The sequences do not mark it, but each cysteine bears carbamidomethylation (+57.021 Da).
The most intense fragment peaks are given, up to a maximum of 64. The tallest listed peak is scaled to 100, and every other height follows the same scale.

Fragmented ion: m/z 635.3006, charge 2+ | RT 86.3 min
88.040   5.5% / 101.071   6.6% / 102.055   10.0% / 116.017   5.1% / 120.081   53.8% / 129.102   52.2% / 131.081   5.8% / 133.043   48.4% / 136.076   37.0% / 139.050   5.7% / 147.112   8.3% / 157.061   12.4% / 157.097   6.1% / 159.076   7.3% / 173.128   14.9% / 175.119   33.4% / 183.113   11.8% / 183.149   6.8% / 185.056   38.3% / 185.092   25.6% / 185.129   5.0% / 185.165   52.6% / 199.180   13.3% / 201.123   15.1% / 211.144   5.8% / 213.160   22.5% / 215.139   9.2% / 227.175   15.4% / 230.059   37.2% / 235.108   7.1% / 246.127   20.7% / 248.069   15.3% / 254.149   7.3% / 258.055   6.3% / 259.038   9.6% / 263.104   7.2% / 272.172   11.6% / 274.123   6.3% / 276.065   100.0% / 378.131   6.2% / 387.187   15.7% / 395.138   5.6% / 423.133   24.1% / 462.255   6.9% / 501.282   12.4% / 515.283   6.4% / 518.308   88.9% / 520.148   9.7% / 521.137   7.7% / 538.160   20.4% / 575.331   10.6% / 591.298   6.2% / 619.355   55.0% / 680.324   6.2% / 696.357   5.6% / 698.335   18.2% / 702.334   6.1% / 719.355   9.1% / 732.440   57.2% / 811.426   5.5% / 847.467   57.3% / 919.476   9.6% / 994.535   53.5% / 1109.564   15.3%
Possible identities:
  CDFDLTPFVR [99%]
Monoisotopic mass: 1268.5860 Da; Mass error: +0.5 ppm; Share of listed intensity explained: 54%; Backbone bonds with an ion: 7 of 9; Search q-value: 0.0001; Protein's organism: Giardia intestinalis; Residues whose order the peaks leave open: P7-V9
Annotation: 276.07: b(2) | 518.31: y(4) | 847.47: y(7) | 732.44: y(6) | 619.36: y(5) | 120.08: immonium F | 994.54: y(8) | 133.04: a(1) | 175.12: y(1) | 423.13: b(3) | 538.16: b(4) | 248.07: a(2) | 1109.56: y(9) | 501.28: y(4)-NH3 | 520.15: b(4)-H2O | 215.14: int. LT | 263.10: int. DF | 235.11: int. DF-CO | 258.06: b(2)-H2O | 378.13: int. DFD | 395.14: a(3) | 88.04: immonium D

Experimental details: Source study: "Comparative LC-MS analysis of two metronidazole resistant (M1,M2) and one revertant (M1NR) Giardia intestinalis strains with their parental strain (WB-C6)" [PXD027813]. The sample is from Giardia lamblia ATCC 50803. Proteins were cut into peptides with trypsin. Acquired on Q Exactive Plus with HCD.